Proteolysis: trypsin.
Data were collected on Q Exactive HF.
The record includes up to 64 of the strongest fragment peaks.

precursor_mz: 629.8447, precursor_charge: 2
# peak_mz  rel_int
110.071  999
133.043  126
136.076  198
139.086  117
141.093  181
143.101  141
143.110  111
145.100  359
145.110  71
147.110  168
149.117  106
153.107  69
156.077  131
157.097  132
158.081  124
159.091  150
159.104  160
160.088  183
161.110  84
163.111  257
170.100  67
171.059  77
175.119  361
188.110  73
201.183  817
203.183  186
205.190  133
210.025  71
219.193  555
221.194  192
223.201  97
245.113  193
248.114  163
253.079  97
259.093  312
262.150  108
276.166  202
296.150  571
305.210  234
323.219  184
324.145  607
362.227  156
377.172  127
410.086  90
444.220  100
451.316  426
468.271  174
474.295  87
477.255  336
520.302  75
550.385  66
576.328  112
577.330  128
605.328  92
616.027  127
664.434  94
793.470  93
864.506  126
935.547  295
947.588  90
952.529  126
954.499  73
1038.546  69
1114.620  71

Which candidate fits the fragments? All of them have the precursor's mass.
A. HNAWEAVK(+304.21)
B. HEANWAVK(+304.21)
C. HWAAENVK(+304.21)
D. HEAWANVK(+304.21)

C. Per candidate, the matched b and y ions number 2 for A, 2 for B, 8 for C and 3 for D.

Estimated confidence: 99%
Fragment annotation:
mz,ion
110.071,Imm-H
324.145,b2+
296.150,a2+
451.316,y1+
935.547,y6+
305.210,tag ion
468.271,y6++
159.091,Imm-W
377.172,b3-H2O+
864.506,y5+
664.434,y3+
793.470,y4+
550.385,y2+